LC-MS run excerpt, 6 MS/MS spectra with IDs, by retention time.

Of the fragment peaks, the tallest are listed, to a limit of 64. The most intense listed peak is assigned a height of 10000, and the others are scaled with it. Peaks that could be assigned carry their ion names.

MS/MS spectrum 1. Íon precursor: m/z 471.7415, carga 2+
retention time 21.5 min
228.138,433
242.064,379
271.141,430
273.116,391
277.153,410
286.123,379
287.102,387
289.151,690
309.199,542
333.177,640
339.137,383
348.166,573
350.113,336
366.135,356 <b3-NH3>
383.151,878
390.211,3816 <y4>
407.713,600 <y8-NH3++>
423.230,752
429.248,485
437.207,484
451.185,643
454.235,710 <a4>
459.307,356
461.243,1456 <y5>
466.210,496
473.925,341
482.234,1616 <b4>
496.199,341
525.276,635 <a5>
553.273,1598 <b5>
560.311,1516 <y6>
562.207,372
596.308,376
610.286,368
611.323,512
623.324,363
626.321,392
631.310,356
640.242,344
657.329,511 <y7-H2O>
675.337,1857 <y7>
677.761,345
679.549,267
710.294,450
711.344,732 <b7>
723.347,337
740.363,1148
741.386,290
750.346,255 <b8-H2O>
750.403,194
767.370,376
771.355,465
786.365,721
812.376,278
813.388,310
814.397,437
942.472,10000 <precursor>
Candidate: [Gln->pyro-Glu]-QRDVATGGR 99%

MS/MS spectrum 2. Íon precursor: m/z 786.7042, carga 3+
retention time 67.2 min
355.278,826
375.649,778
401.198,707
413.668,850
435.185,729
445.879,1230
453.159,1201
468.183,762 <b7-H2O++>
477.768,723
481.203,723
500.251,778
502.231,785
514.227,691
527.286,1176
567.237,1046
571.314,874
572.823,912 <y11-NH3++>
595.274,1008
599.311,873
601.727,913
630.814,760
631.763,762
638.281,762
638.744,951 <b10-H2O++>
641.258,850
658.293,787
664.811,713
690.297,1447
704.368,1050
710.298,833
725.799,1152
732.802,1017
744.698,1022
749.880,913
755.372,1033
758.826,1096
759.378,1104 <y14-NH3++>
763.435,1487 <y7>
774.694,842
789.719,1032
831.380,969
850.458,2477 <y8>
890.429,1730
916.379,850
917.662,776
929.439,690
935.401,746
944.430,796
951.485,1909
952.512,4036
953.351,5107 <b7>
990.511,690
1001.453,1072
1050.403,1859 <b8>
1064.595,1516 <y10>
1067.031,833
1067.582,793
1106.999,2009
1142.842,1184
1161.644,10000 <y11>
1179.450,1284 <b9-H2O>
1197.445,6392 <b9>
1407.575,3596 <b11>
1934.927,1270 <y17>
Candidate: EM[Oxidation]FREDEPM[Oxidation]PLTSGEFAVLK 90%

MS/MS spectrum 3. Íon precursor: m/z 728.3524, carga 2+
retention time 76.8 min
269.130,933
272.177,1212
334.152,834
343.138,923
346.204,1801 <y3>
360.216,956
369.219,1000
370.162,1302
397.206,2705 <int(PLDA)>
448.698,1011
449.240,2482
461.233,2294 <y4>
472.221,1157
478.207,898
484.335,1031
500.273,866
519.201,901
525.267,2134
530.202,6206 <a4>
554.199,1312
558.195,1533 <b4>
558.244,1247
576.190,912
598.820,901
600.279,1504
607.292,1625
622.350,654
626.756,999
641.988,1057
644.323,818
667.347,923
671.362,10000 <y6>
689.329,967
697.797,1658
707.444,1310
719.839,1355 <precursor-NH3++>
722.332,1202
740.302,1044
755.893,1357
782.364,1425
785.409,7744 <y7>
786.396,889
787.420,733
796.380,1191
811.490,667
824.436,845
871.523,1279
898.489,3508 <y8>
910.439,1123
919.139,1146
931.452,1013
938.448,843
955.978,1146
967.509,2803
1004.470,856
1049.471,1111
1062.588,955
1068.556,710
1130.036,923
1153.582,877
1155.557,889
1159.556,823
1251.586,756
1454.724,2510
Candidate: [Gln->pyro-Glu]-QEMWINPLDAQK 90%

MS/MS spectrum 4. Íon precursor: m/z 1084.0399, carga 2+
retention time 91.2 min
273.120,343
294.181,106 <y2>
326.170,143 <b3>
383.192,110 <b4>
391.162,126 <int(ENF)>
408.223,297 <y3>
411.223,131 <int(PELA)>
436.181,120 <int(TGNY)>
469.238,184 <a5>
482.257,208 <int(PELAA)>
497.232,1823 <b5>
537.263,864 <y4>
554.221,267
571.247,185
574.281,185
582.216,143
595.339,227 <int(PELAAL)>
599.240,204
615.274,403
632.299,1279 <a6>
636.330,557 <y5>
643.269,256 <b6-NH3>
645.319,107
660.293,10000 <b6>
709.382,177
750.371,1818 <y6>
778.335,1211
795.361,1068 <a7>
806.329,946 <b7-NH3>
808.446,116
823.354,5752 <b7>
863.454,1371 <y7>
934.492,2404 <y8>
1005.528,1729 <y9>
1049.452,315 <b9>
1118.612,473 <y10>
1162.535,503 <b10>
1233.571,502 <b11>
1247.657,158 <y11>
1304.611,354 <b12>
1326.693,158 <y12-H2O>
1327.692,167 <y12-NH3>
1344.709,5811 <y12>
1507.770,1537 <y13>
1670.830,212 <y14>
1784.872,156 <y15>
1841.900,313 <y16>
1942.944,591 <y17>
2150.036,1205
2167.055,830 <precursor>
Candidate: [Gln->pyro-Glu]-QITGNYYPELAALNVENFK 99%

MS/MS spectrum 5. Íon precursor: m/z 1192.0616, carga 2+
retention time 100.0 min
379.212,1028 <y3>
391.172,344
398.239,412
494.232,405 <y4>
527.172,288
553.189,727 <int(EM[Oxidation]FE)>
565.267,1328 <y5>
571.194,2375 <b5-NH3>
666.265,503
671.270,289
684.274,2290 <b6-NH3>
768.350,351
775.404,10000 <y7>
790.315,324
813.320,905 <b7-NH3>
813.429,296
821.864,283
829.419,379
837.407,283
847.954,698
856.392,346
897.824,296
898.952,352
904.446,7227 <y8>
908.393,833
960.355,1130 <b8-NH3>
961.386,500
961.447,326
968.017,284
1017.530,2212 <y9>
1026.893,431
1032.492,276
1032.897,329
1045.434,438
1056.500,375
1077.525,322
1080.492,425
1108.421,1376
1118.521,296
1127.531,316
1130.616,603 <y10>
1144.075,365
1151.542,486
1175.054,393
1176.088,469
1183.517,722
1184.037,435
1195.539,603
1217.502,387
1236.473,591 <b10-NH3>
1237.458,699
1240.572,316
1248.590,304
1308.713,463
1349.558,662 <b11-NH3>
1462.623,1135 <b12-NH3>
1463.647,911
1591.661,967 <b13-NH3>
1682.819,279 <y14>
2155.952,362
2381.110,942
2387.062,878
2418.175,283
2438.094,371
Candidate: QDQTDIEM[Oxidation]FELLEPIADGFR 90%

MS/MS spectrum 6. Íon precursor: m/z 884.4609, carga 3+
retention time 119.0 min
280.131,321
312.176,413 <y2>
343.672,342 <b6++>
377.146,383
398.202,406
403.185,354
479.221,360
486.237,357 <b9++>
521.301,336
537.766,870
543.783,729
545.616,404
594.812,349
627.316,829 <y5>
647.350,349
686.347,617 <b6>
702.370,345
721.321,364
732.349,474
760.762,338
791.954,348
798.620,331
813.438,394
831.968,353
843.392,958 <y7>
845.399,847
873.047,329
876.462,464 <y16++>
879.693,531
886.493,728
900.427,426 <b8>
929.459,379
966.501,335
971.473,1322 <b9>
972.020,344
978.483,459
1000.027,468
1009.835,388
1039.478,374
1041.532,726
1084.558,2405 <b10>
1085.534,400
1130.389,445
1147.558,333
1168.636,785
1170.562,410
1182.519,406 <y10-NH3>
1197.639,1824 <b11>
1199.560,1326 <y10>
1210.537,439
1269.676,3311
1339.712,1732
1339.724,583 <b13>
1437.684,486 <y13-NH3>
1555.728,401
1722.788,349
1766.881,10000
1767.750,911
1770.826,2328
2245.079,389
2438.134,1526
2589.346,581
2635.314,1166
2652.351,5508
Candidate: REVSVDVDALLAAINEISESEVHR 90%

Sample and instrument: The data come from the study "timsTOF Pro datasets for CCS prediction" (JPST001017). The biological source of the sample is Escherichia coli. Recorded for this sample: run type: fraction series; extract: tryptic digest, SCX StageTip fractionation; fraction: SCX fraction 1. The peptides come from proteins digested with trypsin. Data were collected on timsTOF Pro.